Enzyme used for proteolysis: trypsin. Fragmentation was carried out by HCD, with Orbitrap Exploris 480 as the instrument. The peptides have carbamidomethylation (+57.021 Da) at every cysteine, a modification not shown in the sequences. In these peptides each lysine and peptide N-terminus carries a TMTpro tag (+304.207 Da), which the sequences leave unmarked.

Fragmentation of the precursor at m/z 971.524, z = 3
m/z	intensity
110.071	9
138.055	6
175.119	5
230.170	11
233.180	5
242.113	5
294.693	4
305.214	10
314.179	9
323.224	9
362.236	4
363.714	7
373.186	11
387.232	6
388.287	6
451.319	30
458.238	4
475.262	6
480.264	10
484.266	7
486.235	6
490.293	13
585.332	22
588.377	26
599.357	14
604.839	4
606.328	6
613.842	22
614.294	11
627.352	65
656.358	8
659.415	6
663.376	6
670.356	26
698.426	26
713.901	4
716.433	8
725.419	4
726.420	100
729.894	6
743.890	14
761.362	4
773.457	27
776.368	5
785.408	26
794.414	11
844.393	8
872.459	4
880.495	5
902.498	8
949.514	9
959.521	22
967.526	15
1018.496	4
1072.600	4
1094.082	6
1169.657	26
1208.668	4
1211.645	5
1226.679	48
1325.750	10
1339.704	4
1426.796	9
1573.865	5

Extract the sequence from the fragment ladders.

Charge 3+ and m/z 971.524 put the neutral mass of the precursor at 2911.550 Da.

y series from the C-terminal end, starting value H2O + H+ (19.018):
y1 451.319: +432.301 = K(+304.21)
y2 588.377: +137.058 = H
y3 659.415: +71.038 = A
y4 716.433: +57.018 = G
y5 773.457: +57.024 = G
y6 902.498: +129.041 = E
y7 959.521: +57.023 = G
y8 1072.600: +113.079 = L/I
y9 1169.657: +97.057 = P
y10 1226.679: +57.022 = G
y11 1325.750: +99.071 = V
y12 1426.796: +101.046 = T
y13 1573.865: +147.069 = F
Going from the last y ion to the whole peptide (MH+): 1338.69 = a gap, not read here

b series from the N-terminal end, starting value H+ (1.007):
b1 362.236: +361.229 = G with the terminal +304.21
b2 490.293: +128.057 = Q
b3 627.352: +137.059 = H
b4 726.420: +99.068 = V
b6 880.495: +154.075 = a gap (could be G + P, in either order)
b7 967.526: +87.031 = S
b9 1211.645: +244.119 = a gap (could be F + P, or L/I + M, in either order)
b10 1339.704: +128.059 = Q

Putting the steps together: GQHV(154.075 Da)S(244.119 Da)QFTVGPLGEGGAHK. This is not a full sequence. Leu and Ile weigh the same, so both are written L.

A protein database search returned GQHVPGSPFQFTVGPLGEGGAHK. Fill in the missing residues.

154.075: PG, 154.074 by calculation
244.119: PF, 244.121 by calculation
Its calculated mass is 2911.559 Da, and the precursor gives 2911.550.

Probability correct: 99%
Assignments: 110.071 is immonium H, 242.113 is internal-PGS, 294.693 is y2^2, 305.214 is tag ion, 314.179 is b3^2, 362.236 is b1, 363.714 is b4^2, 373.186 is internal-PFQ, 387.232 is y5^2, 451.319 is y1, 475.262 is b7-H2O^2, 480.264 is y7^2, 484.266 is b7^2, 486.235 is internal-PGSPF, 490.293 is b2, 585.332 is y9^2, 588.377 is y2, 599.357 is a3, 604.839 is y10-H2O^2, 606.328 is b9^2, 613.842 is y10^2, 614.294 is internal-PGSPFQ, 627.352 is b3, 659.415 is y3, 663.376 is y11^2, 670.356 is b10^2, 698.426 is y4-H2O, 713.901 is y12^2, 716.433 is y4, 726.420 is b4, 743.890 is b11^2, 773.457 is y5, 785.408 is b12-H2O^2, 794.414 is b12^2, 872.459 is b14^2, 880.495 is b6, 902.498 is y6, 949.514 is b7-H2O, 959.521 is y7, 967.526 is b7, 1072.600 is y8, 1094.082 is y19^2, 1169.657 is y9, 1208.668 is y10-H2O, 1211.645 is b9, 1226.679 is y10, 1325.750 is y11, 1339.704 is b10, 1426.796 is y12, 1573.865 is y13